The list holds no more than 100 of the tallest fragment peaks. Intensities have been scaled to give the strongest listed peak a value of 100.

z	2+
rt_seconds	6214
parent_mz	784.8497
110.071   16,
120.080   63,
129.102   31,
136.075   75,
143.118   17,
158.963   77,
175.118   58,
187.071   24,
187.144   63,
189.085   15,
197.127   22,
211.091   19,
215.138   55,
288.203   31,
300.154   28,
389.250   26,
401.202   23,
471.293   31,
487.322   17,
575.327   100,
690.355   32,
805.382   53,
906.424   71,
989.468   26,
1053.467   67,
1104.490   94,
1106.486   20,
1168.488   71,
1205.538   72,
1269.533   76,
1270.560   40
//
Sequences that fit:
* ADITDM[+15.9949]TDDWTIR	confident, 99%
Chemical formula: C65H101N17O26S
Error: +1.5 ppm
Cleavages seen: 11 of 12
Species: Saccharomyces cerevisiae
Peaks accounted for: y1 = 175.118, y2 = 288.203, y3 = 389.250, y4 = 575.327, y5 = 690.355, y6 = 805.382, y7 = 906.424, y8 = 1053.467, y9 = 1168.488, y10 = 1269.533, b2 = 187.071, b3 = 300.154, b4 = 401.202, y8-CH4SO = 989.468, y9-CH4SO = 1104.490, y10-CH4SO = 1205.538, internal IT-CO = 187.144, internal IT-H2O = 197.127, internal IT = 215.138

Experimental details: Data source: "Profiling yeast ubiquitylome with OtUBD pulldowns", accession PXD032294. The biological material was derived from Saccharomyces cerevisiae. Conditions of this sample: material: whole cell lysate, affinity pulldown eluate; medium: YPD; time: mid-exponential phase. Proteins were proteolysed with trypsin. Instrument | Q Exactive.